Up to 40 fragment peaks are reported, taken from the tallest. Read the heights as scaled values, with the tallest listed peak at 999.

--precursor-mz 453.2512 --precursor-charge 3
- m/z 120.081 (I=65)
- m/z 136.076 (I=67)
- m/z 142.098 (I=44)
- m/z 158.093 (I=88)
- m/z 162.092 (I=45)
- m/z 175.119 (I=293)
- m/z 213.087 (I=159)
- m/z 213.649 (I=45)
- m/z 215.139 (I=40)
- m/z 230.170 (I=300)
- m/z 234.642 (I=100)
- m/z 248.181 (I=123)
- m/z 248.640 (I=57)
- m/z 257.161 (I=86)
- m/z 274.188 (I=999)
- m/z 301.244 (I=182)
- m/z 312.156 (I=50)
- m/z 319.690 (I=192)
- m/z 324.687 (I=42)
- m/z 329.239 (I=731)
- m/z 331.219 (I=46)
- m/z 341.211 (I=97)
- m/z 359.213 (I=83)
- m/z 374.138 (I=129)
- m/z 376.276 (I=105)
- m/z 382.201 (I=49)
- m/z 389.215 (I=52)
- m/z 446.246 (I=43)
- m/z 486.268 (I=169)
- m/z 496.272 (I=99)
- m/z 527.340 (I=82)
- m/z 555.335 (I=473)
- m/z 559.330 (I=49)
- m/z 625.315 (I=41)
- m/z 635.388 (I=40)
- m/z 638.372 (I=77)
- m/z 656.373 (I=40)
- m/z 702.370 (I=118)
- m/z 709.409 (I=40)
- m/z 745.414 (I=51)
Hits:
  (tmt)-VPEM(ox)AVPDVR - very high, 99%
Molecular formula: C56[13C]4H101N14[15N]O18S; Precursor mass error: +3.2 ppm; Backbone bonds with an ion: 7 of 9; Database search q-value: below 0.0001; Protein match: Periaxin (Prx, O55103); Residues: 570-579; Organism: Mus musculus; Neutral mass: 1356.732 Da; Residues whose order the peaks leave open: P2-E3, A5-V6
Annotation:
175.119  y1
274.188  y2
389.215  y3
486.268  y4
656.373  y6
329.239  b1
555.335  b3
702.370  b4
158.093  y1-NH3
257.161  y2-NH3
638.372  b4-CH4SO
709.409  b5-CH4SO
301.244  a1
527.340  a3
213.087  int. PD
312.156  int. VPD
374.138  int. PEM(ox)
230.170  whole tag

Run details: The sample originates from Mus musculus. Conditions of this sample: material: spinal cord, Triton X-100 insoluble fraction; extract: 0.5% Triton X-100 insoluble fraction. The digestion used trypsin. Spectrometer: Orbitrap Fusion Lumos.